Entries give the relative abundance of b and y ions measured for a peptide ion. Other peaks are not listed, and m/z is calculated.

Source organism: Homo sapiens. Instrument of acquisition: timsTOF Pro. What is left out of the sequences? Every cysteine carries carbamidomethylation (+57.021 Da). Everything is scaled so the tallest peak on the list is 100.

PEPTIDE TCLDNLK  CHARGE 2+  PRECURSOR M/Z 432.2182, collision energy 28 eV
[262.086, 34] (b2);
[374.240, 30] (y3);
[375.170, 56] (b3);
[489.267, 40] (y4);
[490.197, 36] (b4);
[602.351, 100] (y5);
[762.381, 64] (y6)

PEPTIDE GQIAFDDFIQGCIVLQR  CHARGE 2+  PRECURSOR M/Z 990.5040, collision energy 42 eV
[416.262, 100] (y3);
[517.277, 88] (b5);
[747.331, 55] (b7);
[788.445, 70] (y6);
[973.525, 84] (y8);
[1007.483, 45] (b9);
[1086.609, 56] (y9);
[1677.831, 81] (b15)

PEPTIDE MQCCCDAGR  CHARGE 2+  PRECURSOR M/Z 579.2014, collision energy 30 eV
[232.140, 96] (y2);
[303.178, 80] (y3);
[418.204, 100] (y4);
[578.235, 62] (y5);
[738.266, 50] (y6);
[898.296, 38] (y7);
[1026.355, 46] (y8)

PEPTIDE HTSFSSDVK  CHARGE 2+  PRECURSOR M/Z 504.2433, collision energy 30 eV
[246.181, 45] (y2);
[326.146, 69] (b3);
[473.214, 60] (b4);
[535.272, 49] (y5);
[682.341, 60] (y6);
[762.305, 100] (b7);
[769.373, 51] (y7);
[861.374, 42] (b8);
[870.420, 98] (y8)

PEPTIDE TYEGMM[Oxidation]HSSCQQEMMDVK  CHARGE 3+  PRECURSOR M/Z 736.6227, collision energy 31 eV
[246.181, 61] (y2);
[451.182, 62] (b4);
[623.289, 51] (y5);
[752.332, 39] (y6);
[813.823, 59] (y13(2+));
[880.390, 41] (y7);
[907.854, 100] (y15(2+));
[972.375, 81] (y16(2+))

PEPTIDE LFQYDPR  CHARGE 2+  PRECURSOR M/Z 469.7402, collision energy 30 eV
[272.172, 61] (y2);
[387.199, 27] (y3);
[550.262, 19] (y4);
[552.282, 14] (b4);
[678.321, 100] (y5);
[825.389, 48] (y6)

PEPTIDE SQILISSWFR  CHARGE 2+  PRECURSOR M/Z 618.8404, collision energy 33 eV
[216.098, 20] (b2);
[322.187, 29] (y2);
[329.182, 43] (b3);
[442.266, 18] (b4);
[508.267, 15] (y3);
[555.350, 15] (b5);
[595.299, 9] (y4);
[682.331, 100] (y5);
[795.415, 96] (y6);
[908.499, 70] (y7);
[1021.583, 48] (y8)

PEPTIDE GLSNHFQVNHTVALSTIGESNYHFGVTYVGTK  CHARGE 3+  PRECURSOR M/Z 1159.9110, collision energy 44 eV
[305.182, 39] (y3);
[509.247, 49] (b5);
[759.894, 50] (b14(2+));
[824.451, 45] (y8);
[829.894, 62] (y15(2+));
[853.934, 100] (b16(2+));
[971.520, 49] (y9);
[1254.107, 19] (b23(2+));
[1298.146, 71] (y24(2+));
[1356.152, 40] (b25(2+))

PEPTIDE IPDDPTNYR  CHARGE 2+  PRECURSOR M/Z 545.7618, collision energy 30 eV
[326.171, 13] (b3);
[441.198, 14] (b4);
[452.225, 46] (y3);
[553.273, 35] (y4);
[650.326, 100] (y5);
[765.353, 22] (y6);
[880.380, 60] (y7);
[977.432, 76] (y8)

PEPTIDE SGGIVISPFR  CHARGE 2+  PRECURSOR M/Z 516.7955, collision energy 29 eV
[315.166, 13] (b4);
[414.235, 50] (b5);
[419.240, 21] (y3);
[506.272, 29] (y4);
[614.351, 21] (b7);
[619.356, 100] (y5);
[718.425, 89] (y6);
[831.509, 24] (y7);
[888.530, 40] (y8);
[945.552, 19] (y9)